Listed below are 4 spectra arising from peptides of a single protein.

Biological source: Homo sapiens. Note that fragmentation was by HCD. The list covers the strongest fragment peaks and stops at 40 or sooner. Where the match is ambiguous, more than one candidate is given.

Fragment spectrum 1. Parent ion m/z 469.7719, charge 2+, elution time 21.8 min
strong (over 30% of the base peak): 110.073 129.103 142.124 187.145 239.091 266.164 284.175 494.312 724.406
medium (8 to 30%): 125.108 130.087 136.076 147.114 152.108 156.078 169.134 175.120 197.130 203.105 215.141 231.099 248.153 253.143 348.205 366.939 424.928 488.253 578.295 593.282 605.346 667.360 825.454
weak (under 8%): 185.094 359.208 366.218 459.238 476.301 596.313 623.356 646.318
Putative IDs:
* LTTEPIHK (secure, 99%)
Ions assigned: 147.114 [y1 +K] | 284.175 [y2 +H] | 494.312 [y4 +PI] | 623.356 [y5 +E] | 724.406 [y6 +T] | 825.454 [y7 +T] | 215.141 [b2 +LT] | 129.103 [y1-H2O] | 130.087 [y1-NH3] | 266.164 [y2-H2O] | 476.301 [y4-H2O] | 605.346 [y5-H2O] | 197.130 [b2-H2O] | 187.145 [a2] | 185.094 [internal TT-H2O] | 203.105 [internal TT] | 231.099 [internal TE] | 348.205 [internal PIH] | 110.073 [imm. H]

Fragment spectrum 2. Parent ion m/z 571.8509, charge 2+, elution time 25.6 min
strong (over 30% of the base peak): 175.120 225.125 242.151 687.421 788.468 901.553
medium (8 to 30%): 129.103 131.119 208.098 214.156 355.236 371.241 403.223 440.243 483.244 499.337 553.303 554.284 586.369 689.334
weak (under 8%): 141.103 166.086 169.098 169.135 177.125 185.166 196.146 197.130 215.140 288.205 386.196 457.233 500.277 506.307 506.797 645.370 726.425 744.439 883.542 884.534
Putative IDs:
* IQITTSKPVR (secure, 99%)
Ions assigned: 175.120 [y1 +R] | 371.241 [y3 +PV] | 499.337 [y4 +K] | 586.369 [y5 +S] | 687.421 [y6 +T] | 788.468 [y7 +T] | 901.553 [y8 +I] | 242.151 [b2 +IQ] | 355.236 [b3 +I] | 883.542 [y8-H2O] | 884.534 [y8-NH3] | 506.307 [y9-H2O 2+] | 506.797 [y9-NH3 2+] | 225.125 [b2-NH3] | 214.156 [a2] | 169.135 [internal PV-CO] | 197.130 [internal PV] | 215.140 [internal IT] | 403.223 [internal ITTS]

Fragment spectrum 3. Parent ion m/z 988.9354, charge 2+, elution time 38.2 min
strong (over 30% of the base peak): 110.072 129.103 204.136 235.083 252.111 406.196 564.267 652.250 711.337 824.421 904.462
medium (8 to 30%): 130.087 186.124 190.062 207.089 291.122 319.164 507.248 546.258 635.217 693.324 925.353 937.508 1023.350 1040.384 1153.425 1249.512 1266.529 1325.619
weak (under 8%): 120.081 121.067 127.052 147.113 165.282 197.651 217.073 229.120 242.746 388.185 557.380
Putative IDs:
* HNGNGGDSGEDLLFGTSDGK (secure, 99%)
Ions assigned: 147.113 [y1 +K] | 204.136 [y2 +G] | 319.164 [y3 +D] | 406.196 [y4 +S] | 507.248 [y5 +T] | 564.267 [y6 +G] | 711.337 [y7 +F] | 824.421 [y8 +L] | 937.508 [y9 +L] | 1325.619 [y13] | 252.111 [b2 +HN] | 652.250 [b7] | 925.353 [b10 +SGE] | 1040.384 [b11 +D] | 129.103 [y1-H2O] | 130.087 [y1-NH3] | 186.124 [y2-H2O] | 388.185 [y4-H2O] | 546.258 [y6-H2O] | 693.324 [y7-H2O] | 235.083 [b2-NH3] | 291.122 [b3-H2O] | 635.217 [b7-NH3] | 1023.350 [b11-NH3] | 1249.512 [b13-NH3] | 229.120 [internal DL] | 110.072 [imm. H] | 120.081 [imm. F]

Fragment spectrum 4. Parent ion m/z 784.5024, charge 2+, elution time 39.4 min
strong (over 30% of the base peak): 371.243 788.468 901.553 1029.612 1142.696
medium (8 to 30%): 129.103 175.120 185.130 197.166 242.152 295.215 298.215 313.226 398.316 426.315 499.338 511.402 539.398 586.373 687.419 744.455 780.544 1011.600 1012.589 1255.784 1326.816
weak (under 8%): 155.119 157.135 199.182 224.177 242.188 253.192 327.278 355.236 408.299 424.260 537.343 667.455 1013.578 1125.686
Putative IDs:
* KLALIQITTSKPVR (secure, 99%)
Ions assigned: 175.120 [y1 +R] | 371.243 [y3 +PV] | 499.338 [y4 +K] | 586.373 [y5 +S] | 687.419 [y6 +T] | 788.468 [y7 +T] | 901.553 [y8 +I] | 1029.612 [y9 +Q] | 1142.696 [y10 +I] | 1255.784 [y11 +L] | 1326.816 [y12 +A] | 242.188 [b2 +KL] | 313.226 [b3 +A] | 426.315 [b4 +L] | 539.398 [b5 +I] | 667.455 [b6 +Q] | 780.544 [b7 +I] | 1011.600 [y9-H2O] | 1012.589 [y9-NH3] | 224.177 [b2-H2O] | 295.215 [b3-H2O] | 408.299 [b4-H2O] | 398.316 [a4] | 511.402 [a5] | 157.135 [internal LA-CO] | 185.130 [internal LA] | 242.152 [internal IQ] | 298.215 [internal LAL] | 355.236 [internal LIQ]

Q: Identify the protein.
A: BBSome complex member BBS7 (BBS7, Q8IWZ6).

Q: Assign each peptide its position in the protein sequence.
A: HNGNGGDSGEDLLFGTSDGK (196-215), KLALIQITTSKPVR (215-228), IQITTSKPVR (219-228), LTTEPIHK (317-324).

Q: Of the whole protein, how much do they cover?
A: 6% (41 of 715 residues).